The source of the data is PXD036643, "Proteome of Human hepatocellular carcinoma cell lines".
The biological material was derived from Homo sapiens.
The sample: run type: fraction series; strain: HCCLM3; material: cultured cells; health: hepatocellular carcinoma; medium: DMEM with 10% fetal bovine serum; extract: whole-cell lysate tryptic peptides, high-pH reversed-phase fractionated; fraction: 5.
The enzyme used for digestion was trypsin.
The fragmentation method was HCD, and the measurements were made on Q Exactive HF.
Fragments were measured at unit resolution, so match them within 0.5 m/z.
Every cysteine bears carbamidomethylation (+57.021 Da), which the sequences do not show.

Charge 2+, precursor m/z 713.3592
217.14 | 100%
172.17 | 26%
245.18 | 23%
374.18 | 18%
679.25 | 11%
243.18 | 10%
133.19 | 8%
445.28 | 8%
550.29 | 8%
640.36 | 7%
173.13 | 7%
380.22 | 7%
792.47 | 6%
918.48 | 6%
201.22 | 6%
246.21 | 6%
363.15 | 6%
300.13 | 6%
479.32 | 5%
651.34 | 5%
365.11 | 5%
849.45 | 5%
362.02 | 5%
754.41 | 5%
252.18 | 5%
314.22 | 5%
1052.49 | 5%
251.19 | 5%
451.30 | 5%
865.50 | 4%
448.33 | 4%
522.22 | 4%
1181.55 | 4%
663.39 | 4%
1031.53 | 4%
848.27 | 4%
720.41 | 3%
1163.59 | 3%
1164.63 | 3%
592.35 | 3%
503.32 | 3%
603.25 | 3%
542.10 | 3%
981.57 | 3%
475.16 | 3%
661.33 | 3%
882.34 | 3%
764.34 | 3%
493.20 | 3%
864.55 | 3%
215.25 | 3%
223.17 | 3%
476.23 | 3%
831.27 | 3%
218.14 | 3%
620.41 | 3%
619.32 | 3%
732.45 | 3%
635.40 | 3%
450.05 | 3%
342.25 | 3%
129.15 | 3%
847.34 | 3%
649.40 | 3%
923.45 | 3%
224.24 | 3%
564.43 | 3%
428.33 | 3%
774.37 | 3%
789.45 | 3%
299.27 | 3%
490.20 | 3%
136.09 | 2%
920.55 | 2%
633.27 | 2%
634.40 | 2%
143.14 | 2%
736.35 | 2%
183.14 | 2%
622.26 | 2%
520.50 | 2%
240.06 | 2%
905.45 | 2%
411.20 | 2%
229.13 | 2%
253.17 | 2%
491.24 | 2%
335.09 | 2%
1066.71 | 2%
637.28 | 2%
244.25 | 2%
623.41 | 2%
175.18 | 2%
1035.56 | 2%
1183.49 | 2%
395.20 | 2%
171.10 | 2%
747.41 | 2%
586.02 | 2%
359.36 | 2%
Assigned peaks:
- y1 +N, 133.19
- y2 +L, 246.21
- y5 +IGS, 503.32
- y6 +H, 640.36
- y7 +N, 754.41
- y9 +VQ, 981.57
- y11 +EA, 1181.55
- b2 +MI, 245.18
- b3 +E, 374.18
- b4 +A, 445.28
- b8, 923.45
- y2-NH3, 229.13
- y5-H2O^2, 243.18
- y8-H2O, 864.55
- y8-NH3, 865.50
- y10-NH3, 1035.56
- b8-H2O, 905.45
- a2, 217.14
Proposed peptides:
1. MIEAVQNHIGSLN: 99%
Modified residues: none | Chemical formula: C60H100N18O20S | Theoretical neutral mass: 1424.7082 Da | Source protein: Thioredoxin reductase 1, cytoplasmic (TXNRD1, Q16881) | Protein positions: 251-263 | Measured neutral mass: 1424.704 Da | Cleavage: one end was not made by the enzyme